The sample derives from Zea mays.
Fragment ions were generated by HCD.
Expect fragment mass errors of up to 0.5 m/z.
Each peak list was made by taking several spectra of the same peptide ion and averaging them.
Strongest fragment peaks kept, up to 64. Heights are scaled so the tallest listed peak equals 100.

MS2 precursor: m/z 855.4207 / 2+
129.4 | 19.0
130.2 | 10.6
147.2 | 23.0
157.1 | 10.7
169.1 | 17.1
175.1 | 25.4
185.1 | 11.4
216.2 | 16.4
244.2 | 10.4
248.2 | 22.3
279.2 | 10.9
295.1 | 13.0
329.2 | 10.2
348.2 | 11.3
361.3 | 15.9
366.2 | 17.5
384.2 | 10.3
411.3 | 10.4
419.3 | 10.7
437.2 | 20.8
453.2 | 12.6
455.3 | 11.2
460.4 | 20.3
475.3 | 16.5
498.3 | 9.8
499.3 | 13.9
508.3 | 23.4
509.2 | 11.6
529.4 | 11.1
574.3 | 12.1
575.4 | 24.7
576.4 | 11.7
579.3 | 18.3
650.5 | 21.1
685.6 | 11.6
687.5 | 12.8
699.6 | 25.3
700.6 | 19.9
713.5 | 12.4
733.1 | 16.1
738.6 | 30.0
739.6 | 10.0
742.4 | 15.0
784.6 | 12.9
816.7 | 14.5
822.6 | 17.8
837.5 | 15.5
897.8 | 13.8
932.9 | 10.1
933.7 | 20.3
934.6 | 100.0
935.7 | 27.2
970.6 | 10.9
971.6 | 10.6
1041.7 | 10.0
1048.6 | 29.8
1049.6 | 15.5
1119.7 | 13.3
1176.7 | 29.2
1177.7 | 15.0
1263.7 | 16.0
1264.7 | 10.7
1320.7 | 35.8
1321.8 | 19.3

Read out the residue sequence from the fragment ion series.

The precursor at m/z 855.4207, charge 2+, has a neutral mass of 1708.827 Da.

Beginning at water plus a proton (19.018), read the y ions from the C-terminus:
y1 147.2: +128.2 = K/Q
y2 248.2: +101.0 = T
y3 361.3: +113.1 = L/I
y4 460.4: +99.1 = V
y5 575.4: +115.0 = D
y6 738.6: +163.2 = Y
y7 837.5: +98.9 = V
y8 934.6: +97.1 = P
y9 1048.6: +114.0 = N
y10 1119.7: +71.1 = A
y11 1176.7: +57.0 = G
y12 1263.7: +87.0 = S
y13 1320.7: +57.0 = G
Remainder from the last y ion to MH+: 389.1 = a gap that this step does not resolve

Sequence with mass gaps: <gap 389.1>GSGANPVYDVLT(K/Q). Each L may be isoleucine.

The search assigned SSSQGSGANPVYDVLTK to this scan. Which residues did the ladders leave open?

389.1: SSSQ, 389.155 by calculation
Its calculated mass is 1708.827 Da, and the precursor gives 1708.827.

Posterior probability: 99%
Labelled peaks:
y1+ 147.2
b2-H2O+ 157.1
b2+ 175.1
b3-H2O+ 244.2
y2+ 248.2
y3+ 361.3
a5+ 419.3
y4+ 460.4
b7-NH3+ 574.3
y5+ 575.4
y5+ M+1 576.4
y6+ 738.6
y6+ M+1 739.6
y7+ 837.5
y8+ 934.6
y8+ M+1 935.7
y9+ 1048.6
y9+ M+1 1049.6
y10+ 1119.7
y11+ 1176.7
y11+ M+1 1177.7
y12+ 1263.7
y12+ M+1 1264.7
y13+ 1320.7
y13+ M+1 1321.8